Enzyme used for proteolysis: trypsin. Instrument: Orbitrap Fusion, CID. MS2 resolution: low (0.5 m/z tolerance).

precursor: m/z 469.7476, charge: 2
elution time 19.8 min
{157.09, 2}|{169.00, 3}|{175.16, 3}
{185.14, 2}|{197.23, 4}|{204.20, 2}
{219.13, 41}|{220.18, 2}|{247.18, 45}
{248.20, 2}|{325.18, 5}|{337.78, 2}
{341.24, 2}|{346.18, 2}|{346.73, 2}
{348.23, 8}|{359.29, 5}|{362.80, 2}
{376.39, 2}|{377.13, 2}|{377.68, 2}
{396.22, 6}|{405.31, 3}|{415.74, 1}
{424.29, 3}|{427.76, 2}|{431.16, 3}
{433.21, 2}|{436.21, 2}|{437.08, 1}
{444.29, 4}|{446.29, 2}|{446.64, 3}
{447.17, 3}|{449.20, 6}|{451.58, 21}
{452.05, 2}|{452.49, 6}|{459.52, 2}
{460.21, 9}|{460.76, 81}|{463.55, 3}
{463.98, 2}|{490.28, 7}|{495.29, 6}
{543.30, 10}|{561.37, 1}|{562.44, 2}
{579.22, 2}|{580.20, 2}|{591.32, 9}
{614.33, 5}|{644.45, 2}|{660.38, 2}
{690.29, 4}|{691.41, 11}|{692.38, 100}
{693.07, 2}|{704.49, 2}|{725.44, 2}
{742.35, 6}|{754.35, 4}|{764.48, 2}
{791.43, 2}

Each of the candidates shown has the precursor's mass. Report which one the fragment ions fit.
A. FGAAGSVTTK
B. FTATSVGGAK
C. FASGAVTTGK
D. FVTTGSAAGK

D, i.e. FVTTGSAAGK. Ion matches (b and y): 5 for A, 5 for B, 5 for C and 12 for D.

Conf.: 0.99
Matched peaks:
- 204.20: y2
- 219.13: a2
- 247.18: b2
- 346.73: y8^2
- 348.23: b3
- 396.22: y9^2
- 431.16: b4-18
- 433.21: y5
- 449.20: b4
- 460.76: precursor-18^2
- 490.28: y6
- 591.32: y7
- 692.38: y8
- 791.43: y9